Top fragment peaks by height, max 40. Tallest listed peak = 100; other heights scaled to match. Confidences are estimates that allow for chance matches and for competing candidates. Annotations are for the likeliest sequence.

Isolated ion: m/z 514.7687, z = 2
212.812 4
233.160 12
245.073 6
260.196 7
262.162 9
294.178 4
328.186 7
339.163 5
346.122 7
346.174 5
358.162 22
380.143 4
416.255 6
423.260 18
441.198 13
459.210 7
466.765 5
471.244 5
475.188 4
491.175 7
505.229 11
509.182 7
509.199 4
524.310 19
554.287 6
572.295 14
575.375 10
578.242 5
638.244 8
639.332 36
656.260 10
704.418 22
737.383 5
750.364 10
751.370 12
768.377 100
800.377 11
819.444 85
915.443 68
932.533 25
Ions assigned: 260.196 y2, 423.260 y3, 524.310 y4, 639.332 y5, 768.377 y6, 915.443 y7, 505.229 b4, 750.364 y6-H2O, 346.122 int EDT, 380.143 int DTY
First choice: LFEDTYLK (99%)
Mods: none
Chemical formula: C49H73N9O15
Error: +0.2 ppm
Cleavages seen: 6 of 7
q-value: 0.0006
Species: Flavobacterium johnsoniae
Neutral mass: 1027.523 Da
Order not fixed by the main ion series: L7-K8

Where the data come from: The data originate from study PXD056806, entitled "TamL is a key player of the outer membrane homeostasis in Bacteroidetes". Taxon: Flavobacterium johnsoniae. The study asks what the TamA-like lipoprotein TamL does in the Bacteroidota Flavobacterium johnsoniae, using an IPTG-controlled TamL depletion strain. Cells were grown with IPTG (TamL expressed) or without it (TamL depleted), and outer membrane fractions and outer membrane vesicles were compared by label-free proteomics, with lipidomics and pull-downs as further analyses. Digestion of the proteins employed trypsin. Spectra were acquired on timsTOF Pro.